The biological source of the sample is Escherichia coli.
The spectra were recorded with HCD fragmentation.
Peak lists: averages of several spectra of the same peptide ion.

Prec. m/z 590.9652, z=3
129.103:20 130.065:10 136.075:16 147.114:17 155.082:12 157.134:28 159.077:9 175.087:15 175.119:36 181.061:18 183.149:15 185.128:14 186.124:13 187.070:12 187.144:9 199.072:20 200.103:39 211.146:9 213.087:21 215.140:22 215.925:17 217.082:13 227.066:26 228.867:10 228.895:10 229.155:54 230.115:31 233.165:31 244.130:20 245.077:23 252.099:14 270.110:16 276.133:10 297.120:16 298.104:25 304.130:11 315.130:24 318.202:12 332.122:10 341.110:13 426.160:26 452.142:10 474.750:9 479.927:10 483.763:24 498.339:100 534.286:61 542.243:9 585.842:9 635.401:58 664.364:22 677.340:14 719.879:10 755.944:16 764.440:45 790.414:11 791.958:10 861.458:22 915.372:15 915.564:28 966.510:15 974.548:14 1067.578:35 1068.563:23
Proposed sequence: EDAQFITW(+15.99)EHPLIR
Confidence: firm, 99%
Molecular formula: C81H119N21O24 | Theoretical neutral mass: 1769.8737 Da | Share of listed intensity explained: 53% | Bonds covered: 8 of 13 | Source protein: RNA polymerase-associated protein RapA (rapA, P60240) | Species: Escherichia coli
Fragment annotation: 175.12 is y1, 498.34 is y4, 635.40 is y5, 318.20 is y5(2+), 764.44 is y6, 966.51 is y7, 483.76 is y7(2+), 1067.58 is y8, 534.29 is y8(2+), 664.36 is y10(2+), 245.08 is b2, 474.75 is y7-H2O(2+), 719.88 is y11-NH3(2+), 227.07 is b2-H2O, 298.10 is b3-H2O, 426.16 is b4-H2O, 217.08 is a2, 159.08 is internal-DA-CO, 183.15 is internal-PL-CO, 187.07 is internal-DA, 187.14 is internal-IT-CO, 200.10 is internal-AQ, 211.15 is internal-PL, 215.14 is internal-IT, 276.13 is internal-QF, 304.13 is internal-TW(+15.99), 315.13 is internal-DAQ, 332.12 is internal-W(+15.99)E